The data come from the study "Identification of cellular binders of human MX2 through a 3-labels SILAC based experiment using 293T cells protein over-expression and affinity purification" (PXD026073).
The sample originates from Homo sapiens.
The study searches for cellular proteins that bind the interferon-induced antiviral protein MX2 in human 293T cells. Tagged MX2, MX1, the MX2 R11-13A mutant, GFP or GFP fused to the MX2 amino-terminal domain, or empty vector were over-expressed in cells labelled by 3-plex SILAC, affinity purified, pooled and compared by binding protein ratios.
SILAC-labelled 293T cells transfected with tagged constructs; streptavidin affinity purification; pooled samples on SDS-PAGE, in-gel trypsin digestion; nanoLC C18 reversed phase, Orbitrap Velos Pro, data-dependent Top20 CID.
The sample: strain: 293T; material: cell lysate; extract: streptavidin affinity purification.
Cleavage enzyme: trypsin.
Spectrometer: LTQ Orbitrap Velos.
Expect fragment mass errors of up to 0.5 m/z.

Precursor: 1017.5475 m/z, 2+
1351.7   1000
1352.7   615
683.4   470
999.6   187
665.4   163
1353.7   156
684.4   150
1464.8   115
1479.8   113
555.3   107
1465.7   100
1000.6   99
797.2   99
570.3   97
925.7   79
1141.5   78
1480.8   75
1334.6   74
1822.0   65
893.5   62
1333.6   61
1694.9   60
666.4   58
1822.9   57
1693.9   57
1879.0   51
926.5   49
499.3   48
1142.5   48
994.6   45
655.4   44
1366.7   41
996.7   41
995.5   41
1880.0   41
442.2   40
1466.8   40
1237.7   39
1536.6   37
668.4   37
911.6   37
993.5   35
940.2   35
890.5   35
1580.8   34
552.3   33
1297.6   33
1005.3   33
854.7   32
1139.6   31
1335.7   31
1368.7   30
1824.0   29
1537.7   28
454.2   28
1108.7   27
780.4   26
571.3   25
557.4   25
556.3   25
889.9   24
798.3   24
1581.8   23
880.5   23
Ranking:
1) IAAGEKIPLSQEEITLQGH (confident)
PTMs: none
Chemical formula: C89H148N24O30
Calculated monoisotopic mass: 2033.0793 Da
Source protein: Methylcrotonoyl-CoA carboxylase subunit alpha, mitochondrial (MCCC1, Q96RQ3)
Specificity: one end was not made by the enzyme
Residues whose order the peaks leave open: I1-A2, G4-E5, S10-Q11
Explained peaks:
* 1351.7 = y12
* 1352.7 = y12 iso1
* 683.4 = b7
* 665.4 = b7-H2O
* 684.4 = b7 iso1
* 1464.8 = y13
* 1479.8 = b14
* 555.3 = y5
* 1465.7 = y13 iso1
* 797.2 = y14²⁺
* 570.3 = b6
* 925.7 = y17²⁺
* 1141.5 = y10
* 1480.8 = b14 iso1
* 1334.6 = y12-NH3
* 1822.0 = b17
* 893.5 = b9
* 1333.6 = y12-H2O
* 1694.9 = b16 iso1
* 1822.9 = b17 iso1
* 1693.9 = b16
* 1879.0 = b18
* 926.5 = y8
* 1142.5 = y10 iso1
* 655.4 = a7
* 1366.7 = b13
* 1880.0 = b18 iso1
* 442.2 = b5
* 1237.7 = b12
* 668.4 = y6
* 1580.8 = b15
* 552.3 = b6-H2O
* 1335.7 = y12-NH3 iso1
* 454.2 = y4
* 1108.7 = b11
* 780.4 = b8
* 556.3 = y5 iso1
* 889.9 = y16²⁺
* 1581.8 = b15 iso1